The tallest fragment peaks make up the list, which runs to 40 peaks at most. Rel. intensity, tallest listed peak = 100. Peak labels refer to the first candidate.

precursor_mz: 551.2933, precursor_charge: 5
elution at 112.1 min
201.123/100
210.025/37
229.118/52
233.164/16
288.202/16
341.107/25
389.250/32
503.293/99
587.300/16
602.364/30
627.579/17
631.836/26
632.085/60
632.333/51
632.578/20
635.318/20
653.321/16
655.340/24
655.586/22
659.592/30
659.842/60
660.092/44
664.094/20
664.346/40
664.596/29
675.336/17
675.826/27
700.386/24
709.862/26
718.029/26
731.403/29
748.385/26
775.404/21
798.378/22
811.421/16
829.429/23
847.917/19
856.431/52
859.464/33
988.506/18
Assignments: a2 = 201.123, b2 = 229.118, y2 = 288.202, y3 = 389.250, y4 = 503.293, y5 = 602.364, y11-H2O²⁺ = 675.336, y11-NH3²⁺ = 675.826, y6 = 731.403, y12²⁺ = 748.385, y19³⁺ = 775.404, b7-NH3 = 798.378, y14-NH3²⁺ = 847.917, y14²⁺ = 856.431, y7 = 859.464, y8 = 988.506
Sequence: VESLKEELICLKQNHEQEVNTLR (low); VESLKEELLCLKQNHEQEVNTLR (low)
Leucine and isoleucine cannot be told apart here.
Neutral mass: 2751.430 Da

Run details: Species listed for the study: Homo sapiens and Mus musculus. The digest was prepared with trypsin. Which instrument? Q Exactive.